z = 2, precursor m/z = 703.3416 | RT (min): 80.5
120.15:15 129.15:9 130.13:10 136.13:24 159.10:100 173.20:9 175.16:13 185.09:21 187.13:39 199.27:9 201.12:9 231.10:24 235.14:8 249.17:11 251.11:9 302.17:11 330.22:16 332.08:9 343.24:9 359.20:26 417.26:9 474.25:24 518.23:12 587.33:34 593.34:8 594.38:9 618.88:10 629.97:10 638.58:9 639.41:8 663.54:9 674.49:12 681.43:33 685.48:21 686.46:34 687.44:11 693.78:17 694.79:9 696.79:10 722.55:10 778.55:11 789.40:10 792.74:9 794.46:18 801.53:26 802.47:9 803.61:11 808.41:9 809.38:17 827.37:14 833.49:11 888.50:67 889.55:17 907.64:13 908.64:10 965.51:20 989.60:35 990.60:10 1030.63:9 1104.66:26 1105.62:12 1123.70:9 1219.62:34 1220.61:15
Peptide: SVDDTSDVIDALR
Estimated probability: 99%
Formula: C57H96N16O25; Calculated monoisotopic mass: 1404.6733 Da; Mass error: -3.3 ppm; Share of listed intensity explained: 51%; Backbone bonds with an ion: 10 of 12; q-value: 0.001; Cleavage: one end was not made by the enzyme; Order taken from the database: S1-V2, A11-L12
Peak identities: 159.10: a2, 175.16: y1, 187.13: b2, 302.17: b3, 359.20: y3, 417.26: b4, 474.25: y4, 518.23: b5, 587.33: y5, 686.46: y6, 687.44: y6 isotope, 801.53: y7, 802.47: y7 isotope, 888.50: y8, 889.55: y8 isotope, 989.60: y9, 990.60: y9 isotope, 1104.66: y10, 1105.62: y10 isotope, 1219.62: y11, 1220.61: y11 isotope

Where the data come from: Proteins were digested with trypsin. Instrument: Orbitrap Fusion (fragmentation by HCD). Fragment tolerance: 0.5 m/z.